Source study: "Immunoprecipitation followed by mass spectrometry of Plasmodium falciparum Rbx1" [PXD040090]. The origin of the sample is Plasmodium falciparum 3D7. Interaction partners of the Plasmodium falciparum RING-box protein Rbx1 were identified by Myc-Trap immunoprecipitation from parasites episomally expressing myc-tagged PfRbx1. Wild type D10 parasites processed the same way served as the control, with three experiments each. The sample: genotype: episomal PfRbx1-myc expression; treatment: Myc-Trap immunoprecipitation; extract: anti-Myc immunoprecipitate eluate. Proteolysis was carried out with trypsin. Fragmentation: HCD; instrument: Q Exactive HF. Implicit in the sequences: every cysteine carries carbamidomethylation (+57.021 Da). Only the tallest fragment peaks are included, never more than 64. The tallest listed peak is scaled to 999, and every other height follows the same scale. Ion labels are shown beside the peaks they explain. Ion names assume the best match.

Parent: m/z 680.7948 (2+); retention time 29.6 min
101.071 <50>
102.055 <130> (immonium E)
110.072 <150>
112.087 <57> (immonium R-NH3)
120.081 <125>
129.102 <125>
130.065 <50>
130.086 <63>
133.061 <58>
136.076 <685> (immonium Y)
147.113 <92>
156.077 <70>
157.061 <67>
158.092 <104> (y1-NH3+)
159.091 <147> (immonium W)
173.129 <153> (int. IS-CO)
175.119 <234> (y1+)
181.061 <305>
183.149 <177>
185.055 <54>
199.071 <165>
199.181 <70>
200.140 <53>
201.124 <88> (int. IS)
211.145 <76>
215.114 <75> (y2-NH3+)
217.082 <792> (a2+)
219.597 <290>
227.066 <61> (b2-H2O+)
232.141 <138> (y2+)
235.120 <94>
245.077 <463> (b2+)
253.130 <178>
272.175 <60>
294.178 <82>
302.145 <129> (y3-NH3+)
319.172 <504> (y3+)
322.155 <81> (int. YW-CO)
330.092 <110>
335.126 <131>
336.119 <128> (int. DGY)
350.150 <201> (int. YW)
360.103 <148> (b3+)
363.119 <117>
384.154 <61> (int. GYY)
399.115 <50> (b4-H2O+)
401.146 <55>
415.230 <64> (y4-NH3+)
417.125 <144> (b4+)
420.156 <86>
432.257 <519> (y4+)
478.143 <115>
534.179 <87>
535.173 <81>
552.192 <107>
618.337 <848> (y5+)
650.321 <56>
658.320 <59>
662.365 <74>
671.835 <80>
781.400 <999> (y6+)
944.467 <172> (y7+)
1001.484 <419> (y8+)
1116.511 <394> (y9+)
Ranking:
#1 DEDGYYWISGR, probability 99%
PTMs: none | Calculated monoisotopic mass: 1359.5731 Da | Explained intensity: 69% | Bonds covered: 9 of 10 | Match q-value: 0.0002 | Protein: acetate--CoA ligase (PF3D7_0627800, C6KTB4) | Position in protein: 799-809 | Species: Plasmodium falciparum | Residues whose order the peaks leave open: D1-E2